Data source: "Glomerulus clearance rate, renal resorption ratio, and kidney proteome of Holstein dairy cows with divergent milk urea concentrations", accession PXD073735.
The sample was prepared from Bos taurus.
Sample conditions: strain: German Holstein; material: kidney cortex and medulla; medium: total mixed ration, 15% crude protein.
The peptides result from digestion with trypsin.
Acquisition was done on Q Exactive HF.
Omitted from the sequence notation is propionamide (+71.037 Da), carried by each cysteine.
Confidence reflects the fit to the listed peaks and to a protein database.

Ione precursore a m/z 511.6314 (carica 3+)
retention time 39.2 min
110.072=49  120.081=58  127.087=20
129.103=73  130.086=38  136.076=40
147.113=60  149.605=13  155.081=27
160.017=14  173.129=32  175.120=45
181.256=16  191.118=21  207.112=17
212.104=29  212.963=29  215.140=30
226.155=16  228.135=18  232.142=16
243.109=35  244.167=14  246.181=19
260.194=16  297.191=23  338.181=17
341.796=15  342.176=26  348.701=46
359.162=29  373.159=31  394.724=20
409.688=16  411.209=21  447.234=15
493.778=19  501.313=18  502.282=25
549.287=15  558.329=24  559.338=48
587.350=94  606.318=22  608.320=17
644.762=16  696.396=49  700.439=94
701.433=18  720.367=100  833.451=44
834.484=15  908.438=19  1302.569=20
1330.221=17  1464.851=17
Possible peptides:
1) KPPPEGNILNQVVK, 0.99
Theoretical neutral mass: 1531.8722 Da; Error: +0.1 ppm; Backbone bonds with an ion: 8 of 13; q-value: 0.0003; Neutral mass: 1531.872 Da
Marked peaks: 129.103 (y1-18) | 130.086 (y1-17) | 147.113 (y1) | 173.129 (y3^2) | 226.155 (b2) | 246.181 (y2) | 342.176 (NQV internal) | 587.350 (y5) | 606.318 (b6) | 700.439 (y6) | 720.367 (b7) | 833.451 (b8)